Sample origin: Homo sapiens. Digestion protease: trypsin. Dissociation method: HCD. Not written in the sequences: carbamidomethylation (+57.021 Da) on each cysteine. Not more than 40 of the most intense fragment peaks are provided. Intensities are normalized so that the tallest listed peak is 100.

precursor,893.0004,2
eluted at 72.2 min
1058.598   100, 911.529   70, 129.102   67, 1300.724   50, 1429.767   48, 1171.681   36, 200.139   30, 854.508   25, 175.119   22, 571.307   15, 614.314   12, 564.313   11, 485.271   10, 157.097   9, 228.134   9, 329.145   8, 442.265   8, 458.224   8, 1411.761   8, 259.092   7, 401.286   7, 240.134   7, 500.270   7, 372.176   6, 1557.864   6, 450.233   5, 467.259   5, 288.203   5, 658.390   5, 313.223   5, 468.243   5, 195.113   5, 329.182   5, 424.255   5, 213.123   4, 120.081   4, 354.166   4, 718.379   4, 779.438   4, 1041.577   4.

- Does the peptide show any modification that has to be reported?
  Yes, it carries carbamylation on the N-terminus.

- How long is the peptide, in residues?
  The peptide has 15 residues.

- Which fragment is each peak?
  - y(1) +R, 175.119
- y(2) +L, 288.203
- y(3) +I, 401.286
- y(5) +QE, 658.390
- y(7) +PV, 854.508
- y(8) +G, 911.529
- y(9) +F, 1058.598
- y(10) +I, 1171.681
- y(11) +E, 1300.724
- y(12) +E, 1429.767
- y(13) +K, 1557.864
- y(13)²⁺, 779.438
- b(1) +(carb)-I, 157.097
- b(2) +A, 228.134
- b(4) +KE, 485.271
- b(5) +E, 614.314
- b(10)²⁺, 564.313
- y(9)-NH3, 1041.577
- y(12)-H2O, 1411.761
- b(4)-H2O, 467.259
- b(4)-NH3, 468.243
- a(1), 129.102
- a(2), 200.139
- int EE, 259.092
- int AKE, 329.182
- int EEI-H2O, 354.166
- int EEI, 372.176
- int AKEE, 458.224
- int KEEI, 500.270
- F immonium, 120.081

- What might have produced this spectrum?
  (carb)-IAKEEIFGPVQEILR
Estimated confidence: confident, 99%
Other possibilities: n/a